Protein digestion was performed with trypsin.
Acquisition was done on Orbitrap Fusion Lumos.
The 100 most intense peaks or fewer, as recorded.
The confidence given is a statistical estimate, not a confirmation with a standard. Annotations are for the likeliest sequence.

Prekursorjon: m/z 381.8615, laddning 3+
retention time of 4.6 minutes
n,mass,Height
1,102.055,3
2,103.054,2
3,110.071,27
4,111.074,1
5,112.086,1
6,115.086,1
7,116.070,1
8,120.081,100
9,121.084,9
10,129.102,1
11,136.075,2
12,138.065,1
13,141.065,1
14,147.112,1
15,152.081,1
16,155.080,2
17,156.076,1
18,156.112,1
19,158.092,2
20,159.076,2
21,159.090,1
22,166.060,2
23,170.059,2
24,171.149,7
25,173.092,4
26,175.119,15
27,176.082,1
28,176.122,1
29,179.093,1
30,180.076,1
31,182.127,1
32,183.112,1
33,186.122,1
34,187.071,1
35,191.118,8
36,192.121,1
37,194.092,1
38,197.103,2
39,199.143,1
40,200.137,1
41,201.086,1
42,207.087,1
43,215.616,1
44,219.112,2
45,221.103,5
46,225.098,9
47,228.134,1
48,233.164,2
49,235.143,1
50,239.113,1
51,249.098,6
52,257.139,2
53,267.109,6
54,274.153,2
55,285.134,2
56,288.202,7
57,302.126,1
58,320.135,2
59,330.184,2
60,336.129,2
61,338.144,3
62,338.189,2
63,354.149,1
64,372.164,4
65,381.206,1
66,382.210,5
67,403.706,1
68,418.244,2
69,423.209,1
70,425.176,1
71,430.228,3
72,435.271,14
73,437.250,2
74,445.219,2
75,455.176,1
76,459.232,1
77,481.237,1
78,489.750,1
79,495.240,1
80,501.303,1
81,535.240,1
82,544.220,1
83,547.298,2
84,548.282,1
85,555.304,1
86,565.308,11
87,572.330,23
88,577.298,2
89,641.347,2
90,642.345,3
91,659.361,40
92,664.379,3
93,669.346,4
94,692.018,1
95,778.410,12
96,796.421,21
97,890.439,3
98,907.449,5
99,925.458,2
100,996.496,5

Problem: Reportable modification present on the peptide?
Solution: The answer is no.

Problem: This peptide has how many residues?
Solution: It has 9 residues.

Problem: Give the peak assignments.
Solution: immonium E (102.055); immonium H (110.071); immonium H isotope (111.074); immonium R-NH3 (112.086); immonium F (120.081); immonium F isotope (121.084); y1-NH3 (158.092); internal AE-CO (173.092); y1 (175.119); y1 isotope (176.122); a2 (191.118); a2 isotope (192.121); internal HS-CO (197.103); internal AE (201.086); internal HS-H2O (207.087); b2 (219.112); internal HS (225.098); internal EH-CO (239.113); internal EH-H2O (249.098); internal HF-CO (257.139); internal EH (267.109); internal HF (285.134); y2 (288.202); internal AEH-H2O (320.135); y5 2+ (330.184); internal AEH (338.144); internal SHF (372.164); y3-NH3 (418.244); internal AEHS (425.176); y3 (435.271); y8-H2O 2+ (489.750); y4-NH3 (555.304); y4 (572.330); y5-H2O (641.347); y5 (659.361); y6-H2O (778.410); y6 (796.421); y7-H2O (907.449); y7 (925.458); y8 (996.496)

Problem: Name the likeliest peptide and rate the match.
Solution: FAEHSHFLR
Estimated confidence: 99%

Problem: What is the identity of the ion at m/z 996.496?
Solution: The ion y8 accounts for m/z 996.496: the last 8 residues (AEHSHFLR), charge 1+.